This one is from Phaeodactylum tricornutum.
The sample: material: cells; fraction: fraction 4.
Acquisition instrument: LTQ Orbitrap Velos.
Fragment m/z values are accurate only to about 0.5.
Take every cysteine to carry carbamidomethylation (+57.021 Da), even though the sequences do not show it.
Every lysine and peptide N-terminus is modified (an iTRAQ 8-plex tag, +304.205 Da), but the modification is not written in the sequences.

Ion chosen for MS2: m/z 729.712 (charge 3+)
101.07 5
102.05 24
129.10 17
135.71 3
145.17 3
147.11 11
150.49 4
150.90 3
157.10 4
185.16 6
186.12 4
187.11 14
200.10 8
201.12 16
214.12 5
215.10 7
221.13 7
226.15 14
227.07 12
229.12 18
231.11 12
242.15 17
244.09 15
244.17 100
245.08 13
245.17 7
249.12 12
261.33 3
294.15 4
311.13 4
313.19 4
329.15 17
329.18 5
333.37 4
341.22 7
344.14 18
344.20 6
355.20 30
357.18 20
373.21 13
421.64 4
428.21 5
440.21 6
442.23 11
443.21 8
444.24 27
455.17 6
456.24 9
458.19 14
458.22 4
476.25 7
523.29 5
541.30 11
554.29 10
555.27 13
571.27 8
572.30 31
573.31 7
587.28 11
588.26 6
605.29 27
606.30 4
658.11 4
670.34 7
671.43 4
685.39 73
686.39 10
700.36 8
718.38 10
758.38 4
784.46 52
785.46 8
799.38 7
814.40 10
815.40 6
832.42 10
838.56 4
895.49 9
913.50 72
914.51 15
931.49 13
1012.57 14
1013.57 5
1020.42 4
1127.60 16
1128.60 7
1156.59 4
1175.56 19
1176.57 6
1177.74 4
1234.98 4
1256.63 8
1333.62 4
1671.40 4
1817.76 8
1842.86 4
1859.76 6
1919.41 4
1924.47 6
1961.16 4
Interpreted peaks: none
Assignment: unassigned